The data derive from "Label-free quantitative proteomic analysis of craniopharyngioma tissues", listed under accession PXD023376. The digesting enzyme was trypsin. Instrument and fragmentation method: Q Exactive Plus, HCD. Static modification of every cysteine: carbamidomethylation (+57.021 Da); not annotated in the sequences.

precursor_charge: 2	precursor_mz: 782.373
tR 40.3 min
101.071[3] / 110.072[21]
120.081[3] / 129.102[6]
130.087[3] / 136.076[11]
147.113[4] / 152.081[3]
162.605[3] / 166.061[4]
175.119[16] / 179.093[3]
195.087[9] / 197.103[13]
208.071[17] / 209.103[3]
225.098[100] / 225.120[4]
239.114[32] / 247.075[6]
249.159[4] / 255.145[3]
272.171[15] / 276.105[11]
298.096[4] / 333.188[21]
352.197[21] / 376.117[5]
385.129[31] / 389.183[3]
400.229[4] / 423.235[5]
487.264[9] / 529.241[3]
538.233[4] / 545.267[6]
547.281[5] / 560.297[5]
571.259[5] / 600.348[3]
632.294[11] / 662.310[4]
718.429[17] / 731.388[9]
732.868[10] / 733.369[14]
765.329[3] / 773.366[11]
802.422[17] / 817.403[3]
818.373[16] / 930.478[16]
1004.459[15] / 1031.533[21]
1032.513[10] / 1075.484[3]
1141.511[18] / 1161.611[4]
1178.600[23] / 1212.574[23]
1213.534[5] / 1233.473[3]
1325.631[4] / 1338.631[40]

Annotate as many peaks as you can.
  239.11 b(2)
  1212.57 y(10)
  352.20 b(3)
  333.19 y(3)
  110.07 Imm-H
  1141.51 y(9)
  175.12 y(1)
  818.37 y(7)
  1004.46 y(8)
  773.37 p-H2O²⁺
  632.29 y(6)
  545.27 y(5)
  1213.53 b(10)-H2O
  560.30 b(5)
  423.24 b(4)
  571.26 y(9)²⁺
  1325.63 y(11)

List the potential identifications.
{"THIAHWWSPDGTR": "98%"}
Apparently also in the isolation window: SHCFTQAMLSQPR, 2+, precursor 781.86. Ions: b(2) 225.10, y(2) 272.17, b(3) 385.13, y(3) 400.23, y(4) 487.26, y(5) 600.35, y(6) 731.39, y(7) 802.42, y(8) 930.48, y(9) 1031.53, y(10) 1178.60, y(11) 1338.63